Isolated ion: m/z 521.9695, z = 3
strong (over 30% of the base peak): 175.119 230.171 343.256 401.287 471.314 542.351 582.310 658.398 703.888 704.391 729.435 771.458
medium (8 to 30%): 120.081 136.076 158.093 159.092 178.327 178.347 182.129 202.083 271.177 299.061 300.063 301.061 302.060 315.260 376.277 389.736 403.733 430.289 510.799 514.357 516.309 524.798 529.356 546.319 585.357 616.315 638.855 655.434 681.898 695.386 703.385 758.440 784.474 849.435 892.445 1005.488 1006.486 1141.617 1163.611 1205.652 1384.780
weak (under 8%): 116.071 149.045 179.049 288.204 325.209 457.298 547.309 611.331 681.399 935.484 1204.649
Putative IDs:
1) (tmt)-IQAIELEDLLR, carrying a sodium ion in place of a proton (+21.982 Da) at an undetermined site (confidence 0.90)
Annotated peaks: [(158.093, "y(1)-NH3"), (175.119, "y(1)"), (230.171, "whole tag"), (271.177, "y(2)-NH3"), (288.204, "y(2)"), (315.260, "a(1)"), (343.256, "b(1)"), (401.287, "y(3)"), (471.314, "b(2)"), (514.357, "a(3)"), (516.309, "y(4)"), (542.351, "b(3)"), (611.331, "y(10)++"), (655.434, "b(4)"), (758.440, "y(6)"), (892.445, "y(7)-NH3"), (1163.611, "b(8)")]

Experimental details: The specimen is from Homo sapiens. The digest was prepared with trypsin. The spectra come from TripleTOF 5600, and fragmentation was by HCD.